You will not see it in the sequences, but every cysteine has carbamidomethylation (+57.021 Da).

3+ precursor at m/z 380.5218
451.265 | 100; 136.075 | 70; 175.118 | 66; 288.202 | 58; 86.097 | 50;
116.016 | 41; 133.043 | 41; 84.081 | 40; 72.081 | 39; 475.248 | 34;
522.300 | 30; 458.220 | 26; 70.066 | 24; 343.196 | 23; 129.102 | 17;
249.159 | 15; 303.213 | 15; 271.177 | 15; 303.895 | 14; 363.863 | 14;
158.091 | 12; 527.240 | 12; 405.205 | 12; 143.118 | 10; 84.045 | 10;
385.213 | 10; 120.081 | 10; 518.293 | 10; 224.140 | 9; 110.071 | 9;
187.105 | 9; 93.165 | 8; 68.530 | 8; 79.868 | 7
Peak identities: 175.118 = y1; 288.202 = y2; 451.265 = y3; 522.300 = y4; 343.196 = b3; 458.220 = b4; 158.091 = y1-17; 271.177 = y2-17; 72.081 = imm. V; 84.081 = imm. K-17; 86.097 = imm. L/I; 133.043 = imm. C(cam); 136.075 = imm. Y
Peptide candidates:
1. KDVDCAYIR [50%]
2. KDVDCAYLR [50%]
Observed mass: 1138.544 Da

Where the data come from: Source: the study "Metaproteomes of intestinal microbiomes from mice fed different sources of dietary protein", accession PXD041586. Study of how the source of dietary protein changes gut microbiota composition and function in mice, using metaproteomics of fecal samples. Conventional and germ-free C57BL/6J mice were fed a series of defined diets (soy, casein, brown rice, yeast, pea, egg white protein at 20% or 40%) for one week each, with feces collected at the end of each week. Conditions of this sample: strain: C57BL/6J; material: feces; treatment: 20% casein protein diet. Digested with trypsin. Instrument and fragmentation method: Q Exactive HF, HCD.